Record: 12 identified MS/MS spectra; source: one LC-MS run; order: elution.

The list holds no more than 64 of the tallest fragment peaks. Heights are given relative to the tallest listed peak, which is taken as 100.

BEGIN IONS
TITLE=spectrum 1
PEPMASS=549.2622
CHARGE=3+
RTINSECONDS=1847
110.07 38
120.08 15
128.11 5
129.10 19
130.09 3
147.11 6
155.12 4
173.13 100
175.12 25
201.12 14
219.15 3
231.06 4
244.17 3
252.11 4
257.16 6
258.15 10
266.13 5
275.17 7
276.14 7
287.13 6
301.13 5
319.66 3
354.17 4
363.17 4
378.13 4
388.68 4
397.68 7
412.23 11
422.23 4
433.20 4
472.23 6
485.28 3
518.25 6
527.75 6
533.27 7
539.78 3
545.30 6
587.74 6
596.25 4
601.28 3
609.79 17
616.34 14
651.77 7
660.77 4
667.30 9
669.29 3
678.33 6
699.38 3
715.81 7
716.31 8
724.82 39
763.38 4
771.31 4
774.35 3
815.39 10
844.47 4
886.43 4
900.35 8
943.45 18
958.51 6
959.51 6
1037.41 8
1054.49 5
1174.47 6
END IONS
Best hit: RQHESSSAM(+15.99)AEQLR (confident)
Error: +0.6 ppm
Backbone bonds with an ion: 8 of 13
Peak identities: 110.07 = H immonium, 175.12 = y1, 276.14 = b4 2+, 319.66 = b5 2+, 354.17 = b6-H2O 2+, 363.17 = b6 2+, 397.68 = b7-H2O 2+, 422.23 = b3, 433.20 = b8-H2O 2+, 545.30 = y4, 616.34 = y5, 699.38 = y6-CH4SO, 763.38 = y6

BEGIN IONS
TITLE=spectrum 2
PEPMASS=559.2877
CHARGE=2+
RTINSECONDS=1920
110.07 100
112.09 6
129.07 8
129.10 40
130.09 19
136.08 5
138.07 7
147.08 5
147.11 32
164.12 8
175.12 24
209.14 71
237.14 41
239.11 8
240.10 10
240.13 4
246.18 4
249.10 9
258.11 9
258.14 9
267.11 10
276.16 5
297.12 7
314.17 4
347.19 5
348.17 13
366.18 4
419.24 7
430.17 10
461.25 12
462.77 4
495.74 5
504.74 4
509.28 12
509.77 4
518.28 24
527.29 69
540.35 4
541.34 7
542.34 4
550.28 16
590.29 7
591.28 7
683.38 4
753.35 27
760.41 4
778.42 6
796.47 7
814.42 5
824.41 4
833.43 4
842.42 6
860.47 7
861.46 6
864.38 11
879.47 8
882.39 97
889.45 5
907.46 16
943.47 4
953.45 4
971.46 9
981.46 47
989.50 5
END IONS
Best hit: EQLRPM(+15.99)AEK (confident)
Error: +1.0 ppm
Backbone bonds with an ion: 5 of 8
Peak identities: 112.09 = R-NH3 immonium, 129.10 = y1-H2O, 130.09 = y1-NH3, 147.11 = y1, 240.10 = b2-H2O, 258.11 = b2, 258.14 = y2-H2O, 276.16 = y2, 347.19 = y3, 509.28 = b4-H2O, 527.29 = b4, 550.28 = prec-H2O 2+, 591.28 = y5, 683.38 = y6-CH4SO, 778.42 = b7-CH4SO, 796.47 = y7-CH4SO, 814.42 = a7, 824.41 = b7-H2O, 842.42 = b7, 860.47 = y7, 907.46 = b8-CH4SO, 943.47 = a8, 953.45 = b8-H2O, 971.46 = b8

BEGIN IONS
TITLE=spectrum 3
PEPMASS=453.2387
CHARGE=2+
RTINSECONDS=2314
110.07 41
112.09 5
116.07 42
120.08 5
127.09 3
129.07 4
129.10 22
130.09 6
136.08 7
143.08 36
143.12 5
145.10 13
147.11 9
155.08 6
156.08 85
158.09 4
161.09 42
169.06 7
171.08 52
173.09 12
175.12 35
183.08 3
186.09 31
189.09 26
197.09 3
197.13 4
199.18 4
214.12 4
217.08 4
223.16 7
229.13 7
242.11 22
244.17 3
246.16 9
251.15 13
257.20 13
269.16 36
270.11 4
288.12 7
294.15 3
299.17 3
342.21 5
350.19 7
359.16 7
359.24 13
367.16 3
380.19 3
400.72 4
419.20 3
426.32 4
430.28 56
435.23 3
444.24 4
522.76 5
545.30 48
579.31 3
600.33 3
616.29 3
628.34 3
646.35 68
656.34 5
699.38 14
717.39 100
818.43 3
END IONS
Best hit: STATDALAR (confident)
Error: +1.6 ppm
Backbone bonds with an ion: 8 of 8
Peak identities: 112.09 = R-NH3 immonium, 145.10 = int(TA-CO), 155.08 = int(TA-H2O), 158.09 = y1-NH3, 161.09 = a2, 171.08 = b2-H2O, 173.09 = int(TA), 175.12 = y1, 189.09 = b2, 217.08 = int(TD), 229.13 = y2-NH3, 242.11 = b3-H2O, 246.16 = y2, 270.11 = int(ATD-H2O), 288.12 = int(ATD), 342.21 = y3-NH3, 350.19 = y7-H2O 2+, 359.16 = int(ATDA), 359.24 = y3, 400.72 = y8-H2O 2+, 430.28 = y4, 545.30 = y5, 628.34 = y6-H2O, 646.35 = y6, 699.38 = y7-H2O, 717.39 = y7, 818.43 = y8

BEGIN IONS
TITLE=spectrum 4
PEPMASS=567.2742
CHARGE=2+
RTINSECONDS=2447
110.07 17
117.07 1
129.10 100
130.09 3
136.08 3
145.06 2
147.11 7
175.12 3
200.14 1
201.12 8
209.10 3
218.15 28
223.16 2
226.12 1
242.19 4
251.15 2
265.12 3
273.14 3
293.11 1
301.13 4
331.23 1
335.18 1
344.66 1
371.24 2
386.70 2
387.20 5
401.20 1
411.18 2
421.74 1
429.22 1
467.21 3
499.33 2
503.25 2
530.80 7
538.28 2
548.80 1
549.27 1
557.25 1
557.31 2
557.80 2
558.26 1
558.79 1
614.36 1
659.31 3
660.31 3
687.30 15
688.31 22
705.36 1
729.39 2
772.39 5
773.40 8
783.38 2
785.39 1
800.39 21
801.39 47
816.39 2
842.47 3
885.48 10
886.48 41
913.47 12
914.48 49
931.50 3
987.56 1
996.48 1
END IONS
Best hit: HYQAGIEGMK (fairly confident)
Error: +0.3 ppm
Backbone bonds with an ion: 6 of 9
Peak identities: 110.07 = H immonium, 129.10 = y1-H2O, 130.09 = y1-NH3, 136.08 = Y immonium, 147.11 = y1, 273.14 = a2, 301.13 = b2, 335.18 = y3, 411.18 = b3-H2O, 557.25 = b5, 705.36 = y7, 816.39 = y8-NH3, 996.48 = y9

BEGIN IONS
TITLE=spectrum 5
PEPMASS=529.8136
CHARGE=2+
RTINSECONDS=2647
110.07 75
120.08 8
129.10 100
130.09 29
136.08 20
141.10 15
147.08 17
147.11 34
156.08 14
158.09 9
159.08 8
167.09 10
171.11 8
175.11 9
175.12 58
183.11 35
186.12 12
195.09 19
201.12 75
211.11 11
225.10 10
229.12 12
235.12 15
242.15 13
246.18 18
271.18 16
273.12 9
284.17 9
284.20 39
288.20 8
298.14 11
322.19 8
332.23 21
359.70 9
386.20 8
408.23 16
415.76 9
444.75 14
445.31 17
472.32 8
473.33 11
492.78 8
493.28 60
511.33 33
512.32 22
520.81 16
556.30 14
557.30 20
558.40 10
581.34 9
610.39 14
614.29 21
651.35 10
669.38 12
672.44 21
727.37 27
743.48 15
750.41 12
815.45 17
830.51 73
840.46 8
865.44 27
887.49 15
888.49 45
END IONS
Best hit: EVSANLLGKK (confident)
Error: -0.5 ppm
Backbone bonds with an ion: 7 of 9
Peak identities: 129.10 = y1-H2O, 130.09 = y1-NH3, 147.11 = y1, 201.12 = a2, 211.11 = b2-H2O, 229.12 = b2, 273.12 = int(SAN), 284.20 = int(LLG), 298.14 = b3-H2O, 332.23 = y3, 386.20 = int(SANL), 415.76 = y8 2+, 445.31 = y4, 520.81 = prec-H2O 2+, 558.40 = y5, 672.44 = y6, 743.48 = y7, 830.51 = y8

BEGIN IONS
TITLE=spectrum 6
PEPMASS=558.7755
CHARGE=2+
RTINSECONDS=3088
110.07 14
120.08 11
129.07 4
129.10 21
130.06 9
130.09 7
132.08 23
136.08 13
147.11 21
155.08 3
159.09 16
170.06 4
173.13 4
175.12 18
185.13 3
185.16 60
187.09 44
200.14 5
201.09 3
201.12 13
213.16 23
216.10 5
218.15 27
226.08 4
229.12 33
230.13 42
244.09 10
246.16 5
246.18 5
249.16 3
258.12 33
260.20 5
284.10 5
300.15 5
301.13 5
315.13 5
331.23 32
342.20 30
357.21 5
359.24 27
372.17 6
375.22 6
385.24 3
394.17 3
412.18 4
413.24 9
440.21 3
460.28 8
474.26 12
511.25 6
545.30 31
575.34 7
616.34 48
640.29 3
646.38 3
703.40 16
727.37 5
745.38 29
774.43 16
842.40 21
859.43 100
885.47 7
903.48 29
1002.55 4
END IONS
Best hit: AWNEAADLAR (confident)
Error: +0.4 ppm
Backbone bonds with an ion: 7 of 9
Peak identities: 159.09 = W immonium, 175.12 = y1, 230.13 = a2, 246.16 = y2, 258.12 = b2, 300.15 = int(ADL), 315.13 = int(NEA), 359.24 = y3, 372.17 = b3, 545.30 = y5, 616.34 = y6, 727.37 = y7-H2O, 745.38 = y7, 842.40 = y8-NH3, 859.43 = y8
Looks chimeric with: LVEAGATVEVK (2+), giving 147.11 = y1, 213.16 = b2, 246.18 = y2, 342.20 = b3, 375.22 = y3, 413.24 = b4, 575.34 = y5, 646.38 = y6, 703.40 = y7, 774.43 = y8, 903.48 = y9, 1002.55 = y10

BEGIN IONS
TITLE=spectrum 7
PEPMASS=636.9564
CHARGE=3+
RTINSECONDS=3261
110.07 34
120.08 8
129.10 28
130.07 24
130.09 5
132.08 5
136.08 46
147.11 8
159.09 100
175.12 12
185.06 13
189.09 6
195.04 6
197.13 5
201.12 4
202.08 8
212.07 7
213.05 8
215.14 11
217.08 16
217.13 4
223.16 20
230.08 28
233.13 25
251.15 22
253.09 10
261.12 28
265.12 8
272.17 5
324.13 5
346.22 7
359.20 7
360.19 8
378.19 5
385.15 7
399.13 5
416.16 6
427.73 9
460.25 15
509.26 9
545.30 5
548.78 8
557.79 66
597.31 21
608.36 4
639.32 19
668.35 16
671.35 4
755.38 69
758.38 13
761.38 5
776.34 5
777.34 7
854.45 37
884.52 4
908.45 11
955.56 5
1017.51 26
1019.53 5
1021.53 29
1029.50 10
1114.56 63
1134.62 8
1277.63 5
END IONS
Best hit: DNWSEYPYVSAHTSPR (confident)
Error: +1.8 ppm
Backbone bonds with an ion: 13 of 15
Peak identities: 110.07 = H immonium, 136.08 = Y immonium, 159.09 = W immonium, 175.12 = y1, 189.09 = int(TS), 202.08 = a2, 212.07 = b2-H2O, 213.05 = b2-NH3, 217.08 = int(SE), 230.08 = b2, 233.13 = int(YP-CO), 261.12 = int(YP), 272.17 = y2, 359.20 = y3, 360.19 = int(PYV), 378.19 = y7 2+, 399.13 = b3-NH3, 416.16 = b3, 427.73 = y8 2+, 460.25 = y4, 509.26 = y9 2+, 548.78 = y10-H2O 2+, 557.79 = y10 2+, 597.31 = y5, 639.32 = y11 2+, 668.35 = y6, 755.38 = y7, 854.45 = y8, 1017.51 = y9, 1114.56 = y10, 1277.63 = y11

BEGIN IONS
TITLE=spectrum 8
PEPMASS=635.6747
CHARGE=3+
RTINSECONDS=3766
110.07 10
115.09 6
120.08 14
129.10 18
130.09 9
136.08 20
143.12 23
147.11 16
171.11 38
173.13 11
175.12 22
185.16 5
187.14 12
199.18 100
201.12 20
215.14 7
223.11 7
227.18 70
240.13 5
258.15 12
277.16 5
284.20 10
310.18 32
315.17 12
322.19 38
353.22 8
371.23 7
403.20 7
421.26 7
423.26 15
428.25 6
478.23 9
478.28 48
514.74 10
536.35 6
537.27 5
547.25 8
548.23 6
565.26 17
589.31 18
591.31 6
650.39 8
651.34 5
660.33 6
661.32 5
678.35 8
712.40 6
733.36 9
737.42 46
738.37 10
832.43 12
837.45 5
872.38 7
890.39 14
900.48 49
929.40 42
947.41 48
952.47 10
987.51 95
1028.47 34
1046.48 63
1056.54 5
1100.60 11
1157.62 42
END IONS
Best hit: AAGKLPSSLQDVSFDLTR (fairly confident)
Error: +1.0 ppm
Backbone bonds with an ion: 5 of 17
Peak identities: 115.09 = a2, 120.08 = F immonium, 175.12 = y1, 712.40 = b8, 738.37 = y6, 837.45 = y7, 952.47 = y8
Looks chimeric with: LGLSYSNLIYK (2+), giving 147.11 = y1, 171.11 = b2, 284.20 = b3, 310.18 = y2, 371.23 = b4, 423.26 = y3, 536.35 = y4, 737.42 = y6, 900.48 = y7, 987.51 = y8, 1100.60 = y9, 1157.62 = y10

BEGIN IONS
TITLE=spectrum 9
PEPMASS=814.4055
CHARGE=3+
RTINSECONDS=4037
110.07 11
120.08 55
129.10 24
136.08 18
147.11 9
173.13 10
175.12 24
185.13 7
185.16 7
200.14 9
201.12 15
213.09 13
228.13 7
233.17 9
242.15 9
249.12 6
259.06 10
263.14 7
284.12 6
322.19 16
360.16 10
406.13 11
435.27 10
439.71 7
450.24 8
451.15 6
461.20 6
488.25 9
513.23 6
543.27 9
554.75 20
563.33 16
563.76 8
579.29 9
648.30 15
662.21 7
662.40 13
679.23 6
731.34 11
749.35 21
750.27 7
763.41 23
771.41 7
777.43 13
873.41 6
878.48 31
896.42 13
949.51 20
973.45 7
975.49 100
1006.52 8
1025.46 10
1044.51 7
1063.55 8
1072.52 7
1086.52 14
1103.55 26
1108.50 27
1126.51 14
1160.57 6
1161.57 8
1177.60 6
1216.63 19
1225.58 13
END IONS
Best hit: KM(+15.99)GDTVTFETVIQPDALEFQR (confident)
Error: +0.1 ppm
Backbone bonds with an ion: 12 of 20
Peak identities: 120.08 = F immonium, 173.13 = int(TV-CO), 175.12 = y1, 185.13 = int(AL), 201.12 = int(TV), 213.09 = int(PD), 242.15 = int(IQ), 249.12 = int(TF), 284.12 = int(PDA), 439.71 = b8-H2O 2+, 450.24 = y3, 488.25 = y8 2+, 513.23 = b9 2+, 543.27 = y9-H2O 2+, 554.75 = b10-H2O 2+, 563.76 = b10 2+, 579.29 = y4, 648.30 = b6, 731.34 = b7-H2O, 749.35 = b7, 763.41 = y6, 896.42 = b8, 975.49 = y8, 1025.46 = b9, 1086.52 = y9-NH3, 1103.55 = y9, 1108.50 = b10-H2O, 1126.51 = b10, 1161.57 = b11-CH4SO, 1216.63 = y10, 1225.58 = b11

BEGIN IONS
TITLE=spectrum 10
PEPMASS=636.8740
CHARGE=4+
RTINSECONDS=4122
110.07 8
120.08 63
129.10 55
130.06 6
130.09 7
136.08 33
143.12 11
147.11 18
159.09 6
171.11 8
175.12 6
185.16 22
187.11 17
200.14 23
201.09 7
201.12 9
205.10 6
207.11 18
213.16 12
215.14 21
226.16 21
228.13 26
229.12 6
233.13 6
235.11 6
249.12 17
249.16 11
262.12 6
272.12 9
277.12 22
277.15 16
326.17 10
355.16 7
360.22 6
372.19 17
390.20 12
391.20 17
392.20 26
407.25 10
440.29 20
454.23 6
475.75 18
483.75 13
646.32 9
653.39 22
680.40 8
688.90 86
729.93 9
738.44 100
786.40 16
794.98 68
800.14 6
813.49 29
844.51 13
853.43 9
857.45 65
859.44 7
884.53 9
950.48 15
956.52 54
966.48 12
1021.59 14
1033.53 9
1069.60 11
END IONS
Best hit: FGGLKPDAAVIVATVRALKYNGGVK (fairly confident)
Error: +3.2 ppm
Backbone bonds with an ion: 10 of 24
Peak identities: 120.08 = F immonium, 129.10 = y1-H2O, 130.09 = y1-NH3, 136.08 = Y immonium, 143.12 = int(GL-CO), 147.11 = y1, 171.11 = int(GL), 185.16 = int(VI-CO), 201.12 = int(TV), 205.10 = b2, 213.16 = int(VI), 226.16 = int(KP), 228.13 = int(GGL), 262.12 = b3, 355.16 = int(PDAA), 360.22 = y4, 454.23 = int(PDAAV), 653.39 = y12 2+, 680.40 = y13-NH3 2+, 688.90 = y13 2+, 729.93 = y14-NH3 2+, 738.44 = y14 2+, 794.98 = y15 2+, 844.51 = y16 2+, 857.45 = b9, 956.52 = b10, 1021.59 = y20 2+, 1069.60 = b11

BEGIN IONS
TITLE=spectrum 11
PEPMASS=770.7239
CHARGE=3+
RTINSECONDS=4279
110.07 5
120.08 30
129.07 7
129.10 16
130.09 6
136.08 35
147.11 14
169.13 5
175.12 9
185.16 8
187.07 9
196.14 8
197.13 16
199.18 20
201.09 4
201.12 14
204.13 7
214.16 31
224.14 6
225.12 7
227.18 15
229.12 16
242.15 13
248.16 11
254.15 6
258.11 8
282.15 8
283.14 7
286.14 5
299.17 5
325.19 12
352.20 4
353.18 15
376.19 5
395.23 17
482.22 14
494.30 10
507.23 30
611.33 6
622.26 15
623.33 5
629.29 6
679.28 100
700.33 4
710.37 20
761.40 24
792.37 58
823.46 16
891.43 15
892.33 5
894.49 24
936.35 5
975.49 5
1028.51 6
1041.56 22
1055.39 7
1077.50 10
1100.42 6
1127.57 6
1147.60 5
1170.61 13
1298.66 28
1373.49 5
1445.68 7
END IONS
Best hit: ILFYNTLFDENAAC(+57.02)HLALGK (fairly confident)
Error: -0.7 ppm
Backbone bonds with an ion: 5 of 19
Peak identities: 110.07 = H immonium, 120.08 = F immonium, 129.10 = y1-H2O, 130.09 = y1-NH3, 136.08 = Y immonium, 147.11 = y1, 199.18 = a2, 204.13 = y2, 227.18 = b2, 1127.57 = b9, 1445.68 = y13

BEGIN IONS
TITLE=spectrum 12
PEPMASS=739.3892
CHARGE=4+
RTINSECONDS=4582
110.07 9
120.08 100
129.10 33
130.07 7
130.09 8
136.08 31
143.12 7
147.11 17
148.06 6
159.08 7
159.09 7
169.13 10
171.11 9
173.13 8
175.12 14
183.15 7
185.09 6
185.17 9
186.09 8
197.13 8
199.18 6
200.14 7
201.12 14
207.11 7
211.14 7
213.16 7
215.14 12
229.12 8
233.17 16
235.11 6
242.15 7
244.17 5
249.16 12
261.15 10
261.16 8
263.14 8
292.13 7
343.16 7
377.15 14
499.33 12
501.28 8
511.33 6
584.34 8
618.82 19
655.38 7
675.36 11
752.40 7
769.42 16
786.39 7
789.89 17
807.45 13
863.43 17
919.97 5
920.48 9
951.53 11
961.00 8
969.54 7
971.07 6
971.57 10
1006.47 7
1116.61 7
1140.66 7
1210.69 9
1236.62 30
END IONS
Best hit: KDQLVANLSFLFNDLPMMERFQAVK (fairly confident)
Error: +2.8 ppm
Backbone bonds with an ion: 10 of 24
Peak identities: 120.08 = F immonium, 129.10 = y1-H2O, 130.09 = y1-NH3, 147.11 = y1, 343.16 = int(NDL), 377.15 = int(FND), 584.34 = b5, 618.82 = y10 2+, 655.38 = b6, 675.36 = y11 2+, 752.40 = b7-NH3, 769.42 = b7, 789.89 = y13 2+, 863.43 = y14 2+, 919.97 = y15 2+, 920.48 = y15 2+ 13C, 951.53 = b9-H2O, 969.54 = b9, 1116.61 = b10, 1236.62 = y10

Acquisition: Digestion protease: trypsin. Instrument: Orbitrap Exploris 480, HCD.